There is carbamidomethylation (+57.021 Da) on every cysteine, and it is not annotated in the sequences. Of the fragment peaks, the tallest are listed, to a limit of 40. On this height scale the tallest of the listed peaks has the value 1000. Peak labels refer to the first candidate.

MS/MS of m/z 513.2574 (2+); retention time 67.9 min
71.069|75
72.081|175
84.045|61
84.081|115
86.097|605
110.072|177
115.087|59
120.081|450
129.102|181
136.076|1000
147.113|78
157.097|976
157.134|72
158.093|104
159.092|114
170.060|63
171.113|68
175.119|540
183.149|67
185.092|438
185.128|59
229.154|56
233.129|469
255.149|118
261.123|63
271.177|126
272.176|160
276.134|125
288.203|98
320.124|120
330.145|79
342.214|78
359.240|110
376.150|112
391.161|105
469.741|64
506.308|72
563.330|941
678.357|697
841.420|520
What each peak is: imm L/I = 86.097; imm F = 120.081; imm Y = 136.076; a(2) = 157.097; int AI-CO = 157.134; y(1)-NH3 = 158.093; y(1) = 175.119; b(2) = 185.092; int AI = 185.128; int PY-CO = 233.129; int PY = 261.123; y(2)-NH3 = 271.177; int GFA = 276.134; y(2) = 288.203; int DGF = 320.124; b(3)-H2O = 330.145; y(3)-NH3 = 342.214; y(3) = 359.240; int PYD = 376.150; int DGFA = 391.161; y(8)(2+) = 469.741; y(4) = 506.308; y(5) = 563.330; y(6) = 678.357; y(7) = 841.420
Potential peptides:
#1 SPYDGFAIR, 99%
Modifications: none | Molecular formula: C47H68N12O14 | Calculated mass: 1024.4978 Da | Precursor error: +2.4 ppm | Intensity explained: 84% | Bond coverage: 8 of 8 | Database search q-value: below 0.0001 | Taxon: Staphylococcus aureus | Measured neutral mass: 1024.500 Da

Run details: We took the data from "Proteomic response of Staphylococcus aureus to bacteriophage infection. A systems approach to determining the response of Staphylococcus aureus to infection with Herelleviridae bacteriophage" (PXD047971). Species sampled: Staphylococcus aureus. Sample conditions: strain: SA191REV (sequence type 239); material: cells; medium: LB. Proteins were cut into peptides with trypsin. What were the spectra measured on? Q Exactive HF.